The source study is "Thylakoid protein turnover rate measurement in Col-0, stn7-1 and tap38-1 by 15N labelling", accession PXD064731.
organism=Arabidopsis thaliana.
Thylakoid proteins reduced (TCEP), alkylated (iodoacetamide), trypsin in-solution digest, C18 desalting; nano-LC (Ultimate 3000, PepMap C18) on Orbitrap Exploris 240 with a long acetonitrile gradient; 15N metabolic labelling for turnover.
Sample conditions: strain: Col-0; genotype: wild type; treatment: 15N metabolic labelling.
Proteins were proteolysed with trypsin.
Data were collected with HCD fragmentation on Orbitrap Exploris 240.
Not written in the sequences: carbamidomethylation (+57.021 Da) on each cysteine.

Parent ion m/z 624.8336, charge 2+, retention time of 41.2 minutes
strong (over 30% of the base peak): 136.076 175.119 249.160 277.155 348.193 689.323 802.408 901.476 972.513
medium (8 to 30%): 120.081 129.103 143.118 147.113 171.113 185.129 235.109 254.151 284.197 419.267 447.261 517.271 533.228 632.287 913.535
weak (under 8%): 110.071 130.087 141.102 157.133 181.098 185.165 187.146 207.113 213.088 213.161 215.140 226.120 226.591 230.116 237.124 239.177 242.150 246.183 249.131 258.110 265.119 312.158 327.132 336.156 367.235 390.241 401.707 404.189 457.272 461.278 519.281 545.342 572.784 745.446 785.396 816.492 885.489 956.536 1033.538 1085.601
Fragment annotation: 175.12: y1; 404.19: y3; 533.23: y4; 689.32: y6; 802.41: y7; 401.71: y7++; 901.48: y8; 972.51: y9; 1085.60: y10; 277.16: b2; 348.19: b3; 447.26: b4; 336.16: y6-H2O++; 249.16: a2; 419.27: a4; 143.12: internal AV-CO; 157.13: internal LA-CO; 171.11: internal AV; 185.13: internal LA; 185.17: internal VL-CO; 213.16: internal VL; 284.20: internal LAV; 136.08: immonium Y
Proposed peptide: YLAVLGVENDR
Estimated probability: 99%
Mass error: +1.3 ppm
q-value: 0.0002
Neutral mass: 1247.653 Da